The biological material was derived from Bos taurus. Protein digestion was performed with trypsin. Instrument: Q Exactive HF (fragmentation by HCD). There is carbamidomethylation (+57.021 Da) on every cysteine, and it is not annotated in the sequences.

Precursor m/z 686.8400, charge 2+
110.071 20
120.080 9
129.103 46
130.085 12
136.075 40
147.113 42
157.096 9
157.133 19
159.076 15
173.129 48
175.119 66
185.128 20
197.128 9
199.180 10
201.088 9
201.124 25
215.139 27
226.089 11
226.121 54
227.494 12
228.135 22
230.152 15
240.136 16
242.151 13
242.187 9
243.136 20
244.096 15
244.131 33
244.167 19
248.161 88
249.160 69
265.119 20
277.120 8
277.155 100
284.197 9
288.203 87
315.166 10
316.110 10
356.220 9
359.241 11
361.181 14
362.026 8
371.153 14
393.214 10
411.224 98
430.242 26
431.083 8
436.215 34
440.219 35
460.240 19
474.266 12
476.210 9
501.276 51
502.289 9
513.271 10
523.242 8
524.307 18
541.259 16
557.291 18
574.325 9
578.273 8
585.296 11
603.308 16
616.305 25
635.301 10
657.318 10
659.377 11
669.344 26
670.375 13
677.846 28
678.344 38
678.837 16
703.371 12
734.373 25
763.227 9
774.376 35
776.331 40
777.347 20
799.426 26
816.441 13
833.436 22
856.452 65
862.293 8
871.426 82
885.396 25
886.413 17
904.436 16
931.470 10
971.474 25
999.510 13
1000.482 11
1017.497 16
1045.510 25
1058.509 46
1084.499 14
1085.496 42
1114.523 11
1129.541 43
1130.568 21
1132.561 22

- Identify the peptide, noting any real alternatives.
  GSVASDGPVEDLAR [0.99]

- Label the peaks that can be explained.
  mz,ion
175.119,y(1)+
226.121,b(3)-H2O+
244.131,b(3)+
315.166,b(4)+
359.241,y(3)+
474.266,y(4)+
585.296,y(5)-H2O+
603.308,y(5)+
799.426,y(7)+
856.452,y(8)+
971.474,y(9)+
1058.509,y(10)+
1129.541,y(11)+
Another precursor seems to contribute: YIKDDVVLNEPSADAPASR/3 at m/z 687.35, with b(2)+ 277.155, y(4)+ 430.242, y(5)+ 501.276, y(6)+ 616.305, b(5)+ 635.301, b(6)+ 734.373, y(8)+ 774.376, b(7)+ 833.436, y(9)+ 871.426